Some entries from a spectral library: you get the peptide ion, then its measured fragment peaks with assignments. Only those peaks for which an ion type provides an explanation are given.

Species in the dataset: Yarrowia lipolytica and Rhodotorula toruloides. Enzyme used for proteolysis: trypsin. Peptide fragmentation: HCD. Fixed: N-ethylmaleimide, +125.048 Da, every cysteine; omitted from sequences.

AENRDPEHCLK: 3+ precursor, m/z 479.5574
1. 110.07/96 [immonium H]
2. 129.10/111 [y1-H2O+]
3. 130.09/89 [y1-NH3+]
4. 147.11/114 [y1+]
5. 173.09/187 [a2+]
6. 199.11/58 [int PE-CO]
7. 201.09/106 [b2+]
8. 227.10/58 [int PE]
9. 293.63/71 [b5++]
10. 313.16/187 [y4++]
11. 366.12/78 [int HC]
12. 386.18/138 [int NRD]
13. 412.86/62 [y9+++]
14. 417.20/66 [y6-H2O++]
15. 426.21/946 [y6++]
16. 473.55/63 [precursor-H2O+++]
17. 475.21/114 [b8++]
18. 488.25/172 [y3+]
19. 515.22/92 [int ENRD]
20. 586.26/999 [b5+]
21. 589.24/116 [b9++]
22. 609.79/69 [y9-H2O++]
23. 618.79/551 [y9++]
24. 625.31/356 [y4+]
25. 674.31/137 [y10-H2O++]
26. 683.31/410 [b6+]
27. 754.35/127 [y5+]
28. 812.35/160 [b7+]
29. 851.41/114 [y6+]
How sure: near certain, 99%

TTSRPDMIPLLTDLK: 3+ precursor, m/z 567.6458
1. 129.10/79 [y1-H2O+]
2. 147.11/73 [y1+]
3. 183.15/142 [int IP-CO]
4. 203.10/76 [b2+]
5. 211.14/69 [int IP]
6. 260.20/128 [y2+]
7. 395.18/117 [b7++]
8. 400.25/376 [y7++]
9. 451.72/67 [b8++]
10. 476.27/74 [y4+]
11. 540.30/127 [int PLLTD]
12. 589.35/211 [y5+]
13. 658.32/288 [b6+]
14. 702.44/139 [y6+]
15. 749.92/155 [y13++]
16. 789.36/826 [b7+]
17. 799.49/999 [y7+]
18. 874.45/109 [a8+]
19. 902.44/451 [b8+]
How sure: near certain, 99%

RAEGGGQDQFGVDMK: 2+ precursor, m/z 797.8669
1. 120.08/135 [immonium F]
2. 129.10/212 [y1-H2O+]
3. 130.09/107 [y1-NH3+]
4. 147.11/244 [y1+]
5. 278.15/668 [y2+]
6. 393.18/219 [y3+]
7. 450.20/103 [b9++]
8. 549.27/145 [y5+]
9. 696.34/137 [y6+]
10. 771.33/437 [b8+]
11. 788.86/101 [precursor-H2O++]
12. 789.35/179 [precursor-NH3++]
13. 824.39/72 [y7+]
14. 899.39/357 [b9+]
15. 1018.46/154 [a10+]
16. 1046.47/154 [b10+]
17. 1103.49/195 [b11+]
18. 1174.56/201 [a12+]
19. 1202.54/236 [b12+]
20. 1317.58/999 [b13+]
21. 1448.62/131 [b14+]
How sure: near certain, 99%

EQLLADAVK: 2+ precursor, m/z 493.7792
1. 129.10/21 [y1-H2O+]
2. 130.09/38 [y1-NH3+]
3. 147.11/118 [y1+]
4. 199.18/53 [int LL-CO]
5. 227.17/43 [int LL]
6. 230.11/21 [a2+]
7. 240.10/565 [b2-H2O+]
8. 241.08/70 [b2-NH3+]
9. 246.18/69 [y2+]
10. 258.11/253 [b2+]
11. 300.15/22 [int LAD]
12. 317.22/127 [y3+]
13. 353.18/547 [b3-H2O+]
14. 357.18/48 [int ADAV]
15. 365.23/75 [y7++]
16. 371.19/100 [b3+]
17. 420.25/78 [y8-H2O++]
18. 432.24/263 [y4+]
19. 466.27/97 [b4-H2O+]
20. 484.28/37 [b4+]
21. 485.27/60 [precursor-NH3++]
22. 503.28/999 [y5+]
23. 537.30/22 [b5-H2O+]
24. 616.37/864 [y6+]
25. 652.33/22 [b6-H2O+]
26. 729.45/852 [y7+]
27. 840.48/50 [y8-NH3+]
How sure: near certain, 99%

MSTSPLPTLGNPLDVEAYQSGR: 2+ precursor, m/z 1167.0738
1. 319.17/96 [y3+]
2. 389.15/139 [b4-H2O+]
3. 407.16/74 [b4+]
4. 447.23/135 [y4+]
5. 483.26/105 [int PTLGN]
6. 486.20/72 [b5-H2O+]
7. 504.21/64 [b5+]
8. 589.30/78 [a6+]
9. 599.29/151 [b6-H2O+]
10. 610.29/112 [y5+]
11. 617.29/146 [b6+]
12. 681.33/175 [y6+]
13. 810.37/229 [y7+]
14. 815.40/47 [b8+]
15. 858.93/997 [y16++]
16. 909.44/264 [y8+]
17. 910.46/86 [b9-H2O+]
18. 928.48/83 [b9+]
19. 964.00/617 [y18++]
20. 1007.51/152 [y19++]
21. 1024.47/171 [y9+]
22. 1099.54/110 [b11+]
23. 1158.07/84 [precursor-H2O++]
24. 1234.60/966 [y11+]
25. 1348.65/208 [y12+]
26. 1405.67/774 [y13+]
27. 1406.70/63 [b14-H2O+]
28. 1518.75/197 [y14+]
29. 1619.79/96 [y15+]
30. 1716.85/999 [y16+]
31. 1926.99/129 [y18+]
How sure: near certain, 99%